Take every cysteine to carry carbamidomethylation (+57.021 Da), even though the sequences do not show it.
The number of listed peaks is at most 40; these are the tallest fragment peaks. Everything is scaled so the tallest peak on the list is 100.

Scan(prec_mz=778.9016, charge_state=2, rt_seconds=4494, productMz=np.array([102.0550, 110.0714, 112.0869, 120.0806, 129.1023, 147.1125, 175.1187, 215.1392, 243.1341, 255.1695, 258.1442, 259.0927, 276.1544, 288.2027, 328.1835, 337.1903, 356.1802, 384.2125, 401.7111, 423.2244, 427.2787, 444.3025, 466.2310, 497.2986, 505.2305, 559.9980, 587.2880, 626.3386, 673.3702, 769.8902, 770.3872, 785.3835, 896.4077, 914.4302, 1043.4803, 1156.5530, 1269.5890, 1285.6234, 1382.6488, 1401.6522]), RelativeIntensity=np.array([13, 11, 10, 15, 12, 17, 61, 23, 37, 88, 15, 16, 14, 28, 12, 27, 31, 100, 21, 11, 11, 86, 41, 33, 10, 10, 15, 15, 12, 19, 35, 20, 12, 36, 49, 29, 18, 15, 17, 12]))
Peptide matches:
* (fo)-ILELEEENDRLR (good)
Mods: formylation on the N-terminus
Molecular formula: C65H109N19O25
Monoisotopic mass: 1555.7842 Da
Measured neutral mass: 1555.789 Da
Residues the ladder does not order: I1-L2, N8-D9
Peak assignments: 102.0550: imm E, 112.0869: imm R-NH3, 175.1187: y1, 215.1392: internal LE-CO, 243.1341: internal LE, 255.1695: b2, 259.0927: internal EE, 288.2027: y2, 384.2125: b3, 401.7111: y6++, 427.2787: y3-NH3, 444.3025: y3, 466.2310: y7++, 497.2986: b4, 626.3386: b5, 673.3702: y5, 769.8902: parent-H2O++, 770.3872: parent-NH3++, 785.3835: y6-NH3, 914.4302: y7-NH3, 1043.4803: y8-NH3, 1156.5530: y9-NH3, 1269.5890: b10

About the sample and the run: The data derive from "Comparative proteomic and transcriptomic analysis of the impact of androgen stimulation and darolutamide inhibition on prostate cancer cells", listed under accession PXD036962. Sampled organism(s): Homo sapiens. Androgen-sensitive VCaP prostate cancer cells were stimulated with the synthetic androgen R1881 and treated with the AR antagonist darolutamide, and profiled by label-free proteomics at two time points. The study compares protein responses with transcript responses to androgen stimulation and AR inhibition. Recorded for this sample: strain: VCaP; material: prostate cancer cell line. Protease for the digest: trypsin. MS2 spectra: HCD, acquired on Q Exactive Plus.